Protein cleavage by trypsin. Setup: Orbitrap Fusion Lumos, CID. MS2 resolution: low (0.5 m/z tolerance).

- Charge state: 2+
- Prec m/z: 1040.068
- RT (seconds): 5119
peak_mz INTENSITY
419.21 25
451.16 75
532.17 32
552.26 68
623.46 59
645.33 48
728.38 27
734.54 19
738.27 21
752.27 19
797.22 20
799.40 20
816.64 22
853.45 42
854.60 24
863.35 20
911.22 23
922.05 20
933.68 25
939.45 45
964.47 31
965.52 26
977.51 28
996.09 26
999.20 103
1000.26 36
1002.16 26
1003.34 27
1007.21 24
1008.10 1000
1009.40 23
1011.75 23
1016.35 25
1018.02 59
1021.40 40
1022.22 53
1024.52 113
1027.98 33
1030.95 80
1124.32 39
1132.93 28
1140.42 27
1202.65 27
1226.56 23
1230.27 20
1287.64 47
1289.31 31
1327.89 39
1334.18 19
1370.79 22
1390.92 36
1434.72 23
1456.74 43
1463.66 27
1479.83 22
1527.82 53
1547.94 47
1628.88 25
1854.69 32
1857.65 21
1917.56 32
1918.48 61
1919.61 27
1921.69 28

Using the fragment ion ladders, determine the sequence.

A precursor at m/z 1040.068 with charge 2+ means a neutral mass of 2078.121 Da.

y ions: C-terminus first, starting mass water plus a proton (19.018):
y1 451.16: +432.14 = K(+304.21)
y2 552.26: +101.10 = T
y3 623.46: +71.20 = A
y4 752.27: +128.81 = E
y5 853.45: +101.18 = T
y? 1140.42: +286.97 = a gap, perhaps M + R, or T + W
y? 1287.64: +147.22 = F
y? 1434.72: +147.08 = a mass that would fit F, or M(+15.99)
y? 1547.94: +113.22 = L/I
From the final y ion to the whole peptide (MH+): 531.19 = a gap, perhaps A + R, or L/I + N, or Q + V, after taking off the terminal +304.21

The b series goes from the N-terminus, and its starting value is a proton (1.007):
b1 419.21: +418.20 = N with the terminal +304.21
b2 532.17: +112.96 = L/I
b3 645.33: +113.16 = L/I
b5 939.45: +294.12 = a gap, perhaps F + F, or F + M(+15.99), or M + Y, or M(+15.99) + M(+15.99)
b? 1226.56: +287.11 = a gap, perhaps M + R, or T + W
b? 1456.74: +230.18 = a gap, perhaps D + D, or E + T, or M + V
b? 1527.82: +71.08 = A
b? 1628.88: +101.06 = T
From: last b ion; to: whole peptide (MH+ - H2O); difference: 432.24 = K(+304.21)

Partial sequence: (tmtpro)-NLL[147.08]F[287.11]TEATK(tmtpro). Each L may be isoleucine.

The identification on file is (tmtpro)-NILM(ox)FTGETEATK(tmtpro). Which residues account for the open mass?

The gap of 147.08 is M(ox), calculated 147.035.
The gap of 287.11 is TGE, calculated 287.112.
The peptide's calculated mass is 2078.121 Da.

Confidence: very high
Annotated peaks: 451.16 -> y1, 552.26 -> y2, 623.46 -> y3, 1527.82 -> b11, 645.33 -> b3, 1287.64 -> y9, 1547.94 -> y11, 939.45 -> b5, 1456.74 -> b10, 853.45 -> y5, 1021.40 -> y7-H2O, 532.17 -> b2, 964.47 -> y6-H2O, 1140.42 -> y8, 419.21 -> b1, 1628.88 -> b12, 854.60 -> y5 M+1, 1226.56 -> b8, 1434.72 -> y10, 734.54 -> y4-H2O, 752.27 -> y4